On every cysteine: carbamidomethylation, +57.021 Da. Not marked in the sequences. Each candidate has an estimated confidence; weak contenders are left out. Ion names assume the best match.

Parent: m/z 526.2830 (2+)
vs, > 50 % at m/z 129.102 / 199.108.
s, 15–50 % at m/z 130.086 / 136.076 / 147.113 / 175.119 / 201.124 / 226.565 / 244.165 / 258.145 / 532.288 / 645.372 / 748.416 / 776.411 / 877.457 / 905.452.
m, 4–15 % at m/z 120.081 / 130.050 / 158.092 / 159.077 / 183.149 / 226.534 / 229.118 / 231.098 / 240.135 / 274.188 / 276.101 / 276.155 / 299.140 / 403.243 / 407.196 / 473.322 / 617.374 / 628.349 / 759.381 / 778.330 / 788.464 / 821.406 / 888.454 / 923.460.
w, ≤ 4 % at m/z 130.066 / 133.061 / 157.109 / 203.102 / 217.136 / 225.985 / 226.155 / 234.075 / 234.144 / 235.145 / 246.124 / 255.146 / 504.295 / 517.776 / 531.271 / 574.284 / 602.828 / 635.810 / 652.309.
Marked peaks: y1+ +K = 147.113; y2+ +E = 276.155; y3+ +M = 407.196; b3+ +RFV = 403.243; b4+ +E = 532.288; b5+ +I = 645.372; b6+ +M = 776.411; b7+ +E = 905.452; y1-H2O+ = 129.102; y1-NH3+ = 130.086; y2-H2O+ = 258.145; b5-NH3+ = 628.349; b6-NH3+ = 759.381; a4+ = 504.295; a5+ = 617.374; a6+ = 748.416; a7+ = 877.457; imm. F = 120.081
Plausible peptides:
- RFVEIMEK: confident
Mods: none
Mass error: -1.7 ppm
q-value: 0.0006
Species: Fervidobacterium pennivorans
Observed mass: 1050.551 Da

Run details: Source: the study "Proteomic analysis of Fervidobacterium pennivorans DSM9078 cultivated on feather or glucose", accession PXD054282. Organism: Fervidobacterium pennivorans DSM 9078. Sample details: strain: DSM 9078; genome: CP003260. Peptides were generated by digestion with trypsin. Acquired on Orbitrap Exploris 480.